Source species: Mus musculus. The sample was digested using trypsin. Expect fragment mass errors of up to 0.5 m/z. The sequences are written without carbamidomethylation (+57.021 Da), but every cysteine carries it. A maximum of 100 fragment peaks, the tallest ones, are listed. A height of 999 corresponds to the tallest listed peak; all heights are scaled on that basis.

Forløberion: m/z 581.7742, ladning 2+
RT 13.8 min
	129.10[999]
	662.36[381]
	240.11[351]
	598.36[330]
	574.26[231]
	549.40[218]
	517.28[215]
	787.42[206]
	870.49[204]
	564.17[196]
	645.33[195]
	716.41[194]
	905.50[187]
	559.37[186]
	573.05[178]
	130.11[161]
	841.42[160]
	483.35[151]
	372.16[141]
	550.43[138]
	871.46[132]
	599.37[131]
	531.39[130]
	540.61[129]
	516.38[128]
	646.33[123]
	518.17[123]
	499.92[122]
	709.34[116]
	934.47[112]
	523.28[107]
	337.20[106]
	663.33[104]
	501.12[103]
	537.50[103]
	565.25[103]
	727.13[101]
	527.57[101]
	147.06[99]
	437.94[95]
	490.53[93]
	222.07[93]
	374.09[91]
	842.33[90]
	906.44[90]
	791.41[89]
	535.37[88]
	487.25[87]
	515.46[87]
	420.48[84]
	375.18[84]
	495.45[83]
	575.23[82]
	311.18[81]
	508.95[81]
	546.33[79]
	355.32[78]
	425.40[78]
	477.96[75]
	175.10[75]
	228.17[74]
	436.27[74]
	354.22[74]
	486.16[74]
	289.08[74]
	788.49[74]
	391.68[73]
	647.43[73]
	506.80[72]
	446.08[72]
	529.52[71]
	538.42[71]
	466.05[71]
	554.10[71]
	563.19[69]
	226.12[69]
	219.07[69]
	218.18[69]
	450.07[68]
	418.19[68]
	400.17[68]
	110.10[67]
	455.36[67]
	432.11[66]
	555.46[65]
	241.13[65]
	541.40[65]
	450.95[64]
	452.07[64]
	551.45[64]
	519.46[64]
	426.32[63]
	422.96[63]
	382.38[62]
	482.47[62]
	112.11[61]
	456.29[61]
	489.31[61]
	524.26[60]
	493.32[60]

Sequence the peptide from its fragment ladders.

The neutral mass is 1161.534 Da for the 2+ precursor at m/z 581.7742.

y ladder (C-terminus first), start = water + proton (19.018):
y1 147.06: +128.04 = K/Q
y2 218.18: +71.12 = A
y4 436.27: +218.09 = a gap that fits A + F, or A + M(+15.99), or M + S (order open)
y6 662.36: +226.09 = a gap that fits E + P, or L/I + L/I (order open)
y7 791.41: +129.05 = E
y8 905.50: +114.09 = N
Final y -> MH+: 257.04 = a gap that fits A + W, or C(+57.02) + P, or E + K/Q, or R + T (order open)

The b-ion series, read from the N-terminus, with a start of 1.007 (one proton):
b? 372.16: +371.15 = unidentified residues
b? 598.36: +226.20 = a gap that fits E + P, or L/I + L/I (order open)

Across the two ladders, b 598.36 to the complement of y 662.36: 97.17 = P
Across the two ladders, b 598.36 to the complement of y 436.27: 128.92 = E

Putting the steps together: [257.04]NEPE[218.09]A(K/Q). This is not a full sequence.

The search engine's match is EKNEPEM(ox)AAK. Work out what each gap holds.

EK accounts for the 257.04 gap (calc. 257.138).
M(ox)A accounts for the 218.09 gap (calc. 218.073).
The whole peptide comes to 1161.534 Da, against 1161.534 measured.

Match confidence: near certain, 99%
Ions assigned: 129.10 y1-H2O, 147.06 y1, 218.18 y2, 240.11 b2-H2O, 354.22 b3-H2O, 372.16 b3, 418.19 y4-H2O, 436.27 y4, 483.35 b4-H2O, 517.28 y9(2+), 573.05 precursor-H2O(2+), 598.36 b5, 599.37 b5 M+1, 645.33 y6-NH3, 662.36 y6, 663.33 y6 M+1, 709.34 b6-H2O, 791.41 y7, 905.50 y8, 906.44 y8 M+1